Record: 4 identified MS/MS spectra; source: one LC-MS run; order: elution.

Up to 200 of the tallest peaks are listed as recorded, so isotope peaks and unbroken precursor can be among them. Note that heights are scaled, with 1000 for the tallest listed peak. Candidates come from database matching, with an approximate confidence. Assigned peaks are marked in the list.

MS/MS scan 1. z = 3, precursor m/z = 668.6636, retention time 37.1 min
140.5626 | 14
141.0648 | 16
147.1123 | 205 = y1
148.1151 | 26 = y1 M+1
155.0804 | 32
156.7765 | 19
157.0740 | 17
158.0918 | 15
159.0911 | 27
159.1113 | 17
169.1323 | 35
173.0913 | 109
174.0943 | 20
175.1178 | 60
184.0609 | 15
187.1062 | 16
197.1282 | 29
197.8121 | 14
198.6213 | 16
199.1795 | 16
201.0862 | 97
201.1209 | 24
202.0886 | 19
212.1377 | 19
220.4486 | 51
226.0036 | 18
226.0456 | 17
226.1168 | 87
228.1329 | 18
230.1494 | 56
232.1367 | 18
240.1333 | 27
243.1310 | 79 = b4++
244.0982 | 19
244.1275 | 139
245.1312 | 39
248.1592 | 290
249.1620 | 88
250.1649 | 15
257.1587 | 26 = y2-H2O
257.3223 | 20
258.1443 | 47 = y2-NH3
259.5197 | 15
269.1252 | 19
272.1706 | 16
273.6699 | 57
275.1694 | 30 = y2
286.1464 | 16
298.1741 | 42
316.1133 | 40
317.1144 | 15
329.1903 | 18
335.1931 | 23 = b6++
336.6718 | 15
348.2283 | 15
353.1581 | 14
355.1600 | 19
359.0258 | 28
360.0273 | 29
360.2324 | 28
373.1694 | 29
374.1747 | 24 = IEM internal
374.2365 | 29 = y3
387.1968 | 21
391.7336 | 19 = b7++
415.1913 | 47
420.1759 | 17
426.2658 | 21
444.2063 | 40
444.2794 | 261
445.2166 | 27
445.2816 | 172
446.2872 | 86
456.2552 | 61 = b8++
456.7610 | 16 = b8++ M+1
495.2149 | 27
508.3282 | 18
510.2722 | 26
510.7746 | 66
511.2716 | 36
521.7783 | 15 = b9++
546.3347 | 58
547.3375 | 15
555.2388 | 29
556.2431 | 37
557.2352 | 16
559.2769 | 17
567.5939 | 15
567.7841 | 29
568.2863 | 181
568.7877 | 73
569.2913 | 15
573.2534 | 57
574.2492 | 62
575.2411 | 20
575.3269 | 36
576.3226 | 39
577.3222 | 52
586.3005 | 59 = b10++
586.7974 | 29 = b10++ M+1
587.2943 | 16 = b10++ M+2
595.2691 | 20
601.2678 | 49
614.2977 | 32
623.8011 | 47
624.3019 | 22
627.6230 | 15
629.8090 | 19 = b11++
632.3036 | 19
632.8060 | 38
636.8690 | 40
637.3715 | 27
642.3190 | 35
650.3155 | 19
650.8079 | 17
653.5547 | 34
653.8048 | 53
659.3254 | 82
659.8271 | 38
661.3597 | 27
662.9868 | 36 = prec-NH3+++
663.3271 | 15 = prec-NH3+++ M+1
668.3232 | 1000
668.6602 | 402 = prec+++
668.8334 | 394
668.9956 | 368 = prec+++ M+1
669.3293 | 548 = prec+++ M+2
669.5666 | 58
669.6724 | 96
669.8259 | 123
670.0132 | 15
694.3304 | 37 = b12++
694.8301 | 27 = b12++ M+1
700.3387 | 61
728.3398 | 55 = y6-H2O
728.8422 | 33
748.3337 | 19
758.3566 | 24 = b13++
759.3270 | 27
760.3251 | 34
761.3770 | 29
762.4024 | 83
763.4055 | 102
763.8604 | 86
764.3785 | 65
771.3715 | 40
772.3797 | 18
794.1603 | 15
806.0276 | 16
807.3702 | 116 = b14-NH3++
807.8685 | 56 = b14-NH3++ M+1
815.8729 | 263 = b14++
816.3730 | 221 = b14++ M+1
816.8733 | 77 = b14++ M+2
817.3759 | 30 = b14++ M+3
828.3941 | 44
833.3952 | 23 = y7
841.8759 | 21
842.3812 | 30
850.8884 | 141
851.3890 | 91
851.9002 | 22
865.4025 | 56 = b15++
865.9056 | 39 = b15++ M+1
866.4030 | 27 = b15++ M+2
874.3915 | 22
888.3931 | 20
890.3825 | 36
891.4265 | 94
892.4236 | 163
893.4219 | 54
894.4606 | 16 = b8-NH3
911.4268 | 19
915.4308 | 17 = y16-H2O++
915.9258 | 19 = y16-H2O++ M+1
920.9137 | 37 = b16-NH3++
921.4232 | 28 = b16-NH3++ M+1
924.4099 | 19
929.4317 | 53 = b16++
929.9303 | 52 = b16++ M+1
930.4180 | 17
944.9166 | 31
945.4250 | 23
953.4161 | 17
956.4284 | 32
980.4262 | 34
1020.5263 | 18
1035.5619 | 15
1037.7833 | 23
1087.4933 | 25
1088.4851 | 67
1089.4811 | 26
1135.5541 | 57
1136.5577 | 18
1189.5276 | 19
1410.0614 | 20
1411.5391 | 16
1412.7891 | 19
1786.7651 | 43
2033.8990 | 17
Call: RRGDALIEMESEQDVQK
Probability: 0.99
Alternatives: none
Elemental formula: C81H138N26O31S
Precursor mass error: -2.6 ppm
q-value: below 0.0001
Neutral mass: 2002.969 Da
Residues whose order the peaks leave open: R1-D4, A5-L6
Probably co-isolated: AEDKEWMPVTK (2+), giving b2 201.0862; y2 248.1592; b3 316.1133; b4 444.2063; y4 444.2794; b6 759.3270

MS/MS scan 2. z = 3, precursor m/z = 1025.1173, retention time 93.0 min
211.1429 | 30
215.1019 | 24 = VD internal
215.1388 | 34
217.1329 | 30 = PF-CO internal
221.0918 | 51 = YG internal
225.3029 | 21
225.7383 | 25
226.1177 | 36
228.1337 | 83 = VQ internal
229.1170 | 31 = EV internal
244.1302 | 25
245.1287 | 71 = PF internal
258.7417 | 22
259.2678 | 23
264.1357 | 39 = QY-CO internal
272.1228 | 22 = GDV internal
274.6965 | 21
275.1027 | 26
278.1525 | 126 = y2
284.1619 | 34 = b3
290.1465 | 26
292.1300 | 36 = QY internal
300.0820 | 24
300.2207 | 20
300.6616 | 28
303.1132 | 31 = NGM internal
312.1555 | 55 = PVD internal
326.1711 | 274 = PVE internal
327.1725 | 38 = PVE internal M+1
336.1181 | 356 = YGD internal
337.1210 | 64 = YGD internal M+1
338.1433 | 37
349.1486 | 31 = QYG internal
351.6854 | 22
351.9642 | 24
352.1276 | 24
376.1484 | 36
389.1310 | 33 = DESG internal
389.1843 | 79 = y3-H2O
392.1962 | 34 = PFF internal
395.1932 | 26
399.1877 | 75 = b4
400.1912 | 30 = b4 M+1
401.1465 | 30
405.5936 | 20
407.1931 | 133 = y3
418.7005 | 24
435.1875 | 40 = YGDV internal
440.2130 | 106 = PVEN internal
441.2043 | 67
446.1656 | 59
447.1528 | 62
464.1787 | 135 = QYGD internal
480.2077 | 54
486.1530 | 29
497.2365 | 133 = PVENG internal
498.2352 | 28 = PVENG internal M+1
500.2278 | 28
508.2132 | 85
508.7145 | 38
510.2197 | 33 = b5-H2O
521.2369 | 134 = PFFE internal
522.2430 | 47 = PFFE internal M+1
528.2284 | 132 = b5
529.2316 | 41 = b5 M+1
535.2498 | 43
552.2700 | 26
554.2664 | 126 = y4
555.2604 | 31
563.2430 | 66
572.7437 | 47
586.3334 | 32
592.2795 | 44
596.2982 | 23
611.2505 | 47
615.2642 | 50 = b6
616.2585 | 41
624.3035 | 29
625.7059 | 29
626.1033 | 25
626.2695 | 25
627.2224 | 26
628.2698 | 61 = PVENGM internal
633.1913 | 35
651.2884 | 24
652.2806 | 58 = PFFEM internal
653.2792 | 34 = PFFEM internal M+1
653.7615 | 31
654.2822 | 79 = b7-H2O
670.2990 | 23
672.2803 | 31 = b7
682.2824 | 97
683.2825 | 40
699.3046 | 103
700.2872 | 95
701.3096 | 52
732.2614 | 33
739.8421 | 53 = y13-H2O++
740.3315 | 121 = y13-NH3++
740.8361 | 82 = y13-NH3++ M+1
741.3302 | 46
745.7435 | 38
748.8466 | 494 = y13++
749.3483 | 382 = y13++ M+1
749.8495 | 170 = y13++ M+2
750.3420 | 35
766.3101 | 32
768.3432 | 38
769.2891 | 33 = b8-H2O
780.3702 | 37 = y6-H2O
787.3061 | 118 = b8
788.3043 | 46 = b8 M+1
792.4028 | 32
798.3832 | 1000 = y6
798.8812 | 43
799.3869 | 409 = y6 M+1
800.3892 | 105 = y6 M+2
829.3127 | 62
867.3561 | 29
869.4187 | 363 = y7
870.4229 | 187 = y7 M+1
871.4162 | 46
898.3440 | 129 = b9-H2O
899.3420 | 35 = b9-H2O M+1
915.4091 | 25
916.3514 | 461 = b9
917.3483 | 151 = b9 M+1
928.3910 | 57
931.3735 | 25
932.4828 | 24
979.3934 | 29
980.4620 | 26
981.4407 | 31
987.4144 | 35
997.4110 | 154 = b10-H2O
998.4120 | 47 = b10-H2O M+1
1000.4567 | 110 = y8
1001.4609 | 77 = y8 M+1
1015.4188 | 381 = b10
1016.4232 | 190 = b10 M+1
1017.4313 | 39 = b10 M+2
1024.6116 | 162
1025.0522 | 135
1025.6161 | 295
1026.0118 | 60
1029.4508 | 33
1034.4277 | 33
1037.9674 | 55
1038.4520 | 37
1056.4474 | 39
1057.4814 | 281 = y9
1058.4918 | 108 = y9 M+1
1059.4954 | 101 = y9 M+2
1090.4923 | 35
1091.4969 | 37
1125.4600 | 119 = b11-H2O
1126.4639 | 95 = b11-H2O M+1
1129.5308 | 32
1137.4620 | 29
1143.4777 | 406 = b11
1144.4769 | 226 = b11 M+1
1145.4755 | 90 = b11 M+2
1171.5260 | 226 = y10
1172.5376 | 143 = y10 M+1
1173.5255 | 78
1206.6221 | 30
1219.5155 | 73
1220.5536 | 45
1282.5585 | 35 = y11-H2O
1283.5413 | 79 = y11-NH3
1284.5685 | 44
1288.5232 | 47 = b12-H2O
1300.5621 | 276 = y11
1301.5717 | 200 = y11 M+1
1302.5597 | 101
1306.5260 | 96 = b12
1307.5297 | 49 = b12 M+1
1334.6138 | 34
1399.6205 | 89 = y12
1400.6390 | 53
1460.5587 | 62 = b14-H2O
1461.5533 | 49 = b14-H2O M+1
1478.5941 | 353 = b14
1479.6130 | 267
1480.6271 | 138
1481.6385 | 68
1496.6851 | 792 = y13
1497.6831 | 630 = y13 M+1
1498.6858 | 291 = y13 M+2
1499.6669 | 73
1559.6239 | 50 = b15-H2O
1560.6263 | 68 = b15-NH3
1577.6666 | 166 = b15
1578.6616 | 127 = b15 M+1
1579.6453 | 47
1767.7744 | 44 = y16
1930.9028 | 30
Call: SPVDESGDEVQYGDVPVENGMAPFFEMK
Probability: 0.99
Alternatives: none
Elemental formula: C134H197N31O48S2
Precursor mass error: -2.2 ppm
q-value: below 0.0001
Neutral mass: 3072.330 Da
Residues whose order the peaks leave open: S1-V3, G13-D14, P23-F24, M27-K28

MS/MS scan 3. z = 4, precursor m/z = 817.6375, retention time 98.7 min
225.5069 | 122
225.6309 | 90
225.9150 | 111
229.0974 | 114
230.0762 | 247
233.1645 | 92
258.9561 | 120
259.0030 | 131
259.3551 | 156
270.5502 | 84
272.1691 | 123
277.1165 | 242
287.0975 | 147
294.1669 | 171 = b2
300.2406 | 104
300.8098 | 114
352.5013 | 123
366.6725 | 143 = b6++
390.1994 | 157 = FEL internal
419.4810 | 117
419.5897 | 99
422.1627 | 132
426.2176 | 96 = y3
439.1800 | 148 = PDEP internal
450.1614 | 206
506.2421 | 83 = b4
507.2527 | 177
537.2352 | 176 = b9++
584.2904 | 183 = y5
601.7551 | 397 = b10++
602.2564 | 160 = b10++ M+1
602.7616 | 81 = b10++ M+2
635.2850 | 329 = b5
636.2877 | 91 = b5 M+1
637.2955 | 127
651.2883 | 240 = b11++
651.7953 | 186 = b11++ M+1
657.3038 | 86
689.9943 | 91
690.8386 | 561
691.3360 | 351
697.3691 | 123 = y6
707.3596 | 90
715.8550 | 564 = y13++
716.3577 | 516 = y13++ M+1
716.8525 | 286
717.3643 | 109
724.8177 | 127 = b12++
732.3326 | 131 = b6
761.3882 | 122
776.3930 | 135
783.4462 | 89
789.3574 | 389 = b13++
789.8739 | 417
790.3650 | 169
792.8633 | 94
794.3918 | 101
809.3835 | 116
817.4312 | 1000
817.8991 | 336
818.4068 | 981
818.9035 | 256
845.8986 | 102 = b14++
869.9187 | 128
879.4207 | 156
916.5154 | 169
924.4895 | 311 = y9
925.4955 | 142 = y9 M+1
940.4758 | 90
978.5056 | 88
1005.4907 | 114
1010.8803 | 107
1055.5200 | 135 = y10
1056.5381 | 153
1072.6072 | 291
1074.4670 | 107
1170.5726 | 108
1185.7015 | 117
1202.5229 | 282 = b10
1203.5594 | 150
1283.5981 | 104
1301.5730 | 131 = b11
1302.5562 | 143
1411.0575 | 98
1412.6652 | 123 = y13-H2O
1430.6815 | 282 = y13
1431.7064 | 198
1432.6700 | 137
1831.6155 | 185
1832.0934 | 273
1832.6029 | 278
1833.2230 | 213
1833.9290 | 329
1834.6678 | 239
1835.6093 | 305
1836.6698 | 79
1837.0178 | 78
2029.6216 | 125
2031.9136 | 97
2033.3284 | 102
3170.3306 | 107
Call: RHPDEPPEDEVFELFPMFMGGLLSAHNR
Probability: 0.99
Alternatives: none
Elemental formula: C146H215N39O43S2
Precursor mass error: -2.1 ppm
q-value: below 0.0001
Neutral mass: 3266.521 Da
Residues whose order the peaks leave open: R1-H2, P3-D4, P7-D9, P16-F18, G20-L22, S24-A25, H26-R28

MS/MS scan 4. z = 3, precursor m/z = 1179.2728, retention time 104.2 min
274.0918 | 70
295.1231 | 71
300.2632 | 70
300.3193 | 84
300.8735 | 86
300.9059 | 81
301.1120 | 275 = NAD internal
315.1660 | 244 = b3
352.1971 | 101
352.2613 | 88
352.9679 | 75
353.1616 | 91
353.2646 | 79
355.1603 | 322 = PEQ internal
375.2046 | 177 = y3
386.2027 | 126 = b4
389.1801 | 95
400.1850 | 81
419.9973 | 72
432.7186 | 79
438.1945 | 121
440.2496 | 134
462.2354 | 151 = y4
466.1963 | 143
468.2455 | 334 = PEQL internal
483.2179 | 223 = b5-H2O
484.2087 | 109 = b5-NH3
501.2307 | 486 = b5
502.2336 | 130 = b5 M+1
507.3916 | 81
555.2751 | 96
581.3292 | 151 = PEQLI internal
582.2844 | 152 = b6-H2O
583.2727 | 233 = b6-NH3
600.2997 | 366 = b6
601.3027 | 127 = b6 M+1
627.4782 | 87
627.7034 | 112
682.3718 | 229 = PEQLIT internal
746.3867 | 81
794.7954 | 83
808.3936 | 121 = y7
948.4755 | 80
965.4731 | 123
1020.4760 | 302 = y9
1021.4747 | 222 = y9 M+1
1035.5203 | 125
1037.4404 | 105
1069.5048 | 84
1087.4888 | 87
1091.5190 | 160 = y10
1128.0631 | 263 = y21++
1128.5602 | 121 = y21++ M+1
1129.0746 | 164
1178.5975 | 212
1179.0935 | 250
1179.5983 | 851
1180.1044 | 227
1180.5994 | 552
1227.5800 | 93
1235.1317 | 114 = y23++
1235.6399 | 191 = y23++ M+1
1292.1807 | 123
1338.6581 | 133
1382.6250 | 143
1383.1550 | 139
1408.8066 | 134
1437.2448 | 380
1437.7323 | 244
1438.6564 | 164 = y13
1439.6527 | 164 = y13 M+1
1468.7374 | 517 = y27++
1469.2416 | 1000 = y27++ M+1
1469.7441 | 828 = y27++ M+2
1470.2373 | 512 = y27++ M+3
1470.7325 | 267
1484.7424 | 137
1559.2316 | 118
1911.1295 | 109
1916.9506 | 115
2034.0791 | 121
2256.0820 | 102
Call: SLNADVPEQLITPLVSLGHISM(+15.99)LAPDQFASPMK
Probability: 0.90
Alternatives: none
Elemental formula: C157H255N39O49S2
Precursor mass error: -3.9 ppm
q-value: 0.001
Neutral mass: 3534.797 Da
Residues whose order the peaks leave open: S1-N3, P7-L10, I11-T12, P13-I20, S21-L23, P25-D26, Q27-A29, P31-K33

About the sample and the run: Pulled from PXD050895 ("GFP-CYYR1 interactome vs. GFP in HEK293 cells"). Derived from Homo sapiens. Experimental condition: strain: HEK293; material: cell lysate; extract: GFP-Trap affinity pull-down. The digestion used trypsin. Recorded with HCD fragmentation (instrument: Q Exactive HF-X).